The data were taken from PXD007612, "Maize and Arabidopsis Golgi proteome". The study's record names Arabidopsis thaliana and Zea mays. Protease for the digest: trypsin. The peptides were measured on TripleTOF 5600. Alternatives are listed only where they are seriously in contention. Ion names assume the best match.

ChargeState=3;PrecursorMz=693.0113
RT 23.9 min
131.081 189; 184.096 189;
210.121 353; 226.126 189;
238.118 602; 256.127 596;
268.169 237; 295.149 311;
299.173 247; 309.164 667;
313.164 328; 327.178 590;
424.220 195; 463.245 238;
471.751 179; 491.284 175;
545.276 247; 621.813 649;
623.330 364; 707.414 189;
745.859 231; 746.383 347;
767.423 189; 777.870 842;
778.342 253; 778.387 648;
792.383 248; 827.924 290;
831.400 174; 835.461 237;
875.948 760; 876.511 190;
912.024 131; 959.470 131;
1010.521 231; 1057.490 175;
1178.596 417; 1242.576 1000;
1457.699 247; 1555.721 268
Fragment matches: y5 (623.330); y7 (831.400); y8 (959.470); y11 (1242.576); y11++ (621.813); y13 (1457.699); y14++ (777.870); y16++ (875.948); b3 (256.127); b4 (327.178); b5 (424.220); b9 (835.461); b16 (1555.721); b16++ (778.387); y7-CH4SO (767.423); y9-CH4SO (1010.521); y9-NH3 (1057.490); y11-CH4SO (1178.596); b3-H2O (238.118); b4-H2O (309.164); a4 (299.173); internal-APV (268.169)
Rank 1: APSAPVPSQPADQHATLM[Oxidation]SR (secure)
Modifications: oxidation on M18; Calculated mass: 2076.0058 Da; Explained intensity: 69%; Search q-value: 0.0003; Stretches of unproven order: A1-S3, S8-Q9, P10-D12, H14-A15, L17-R20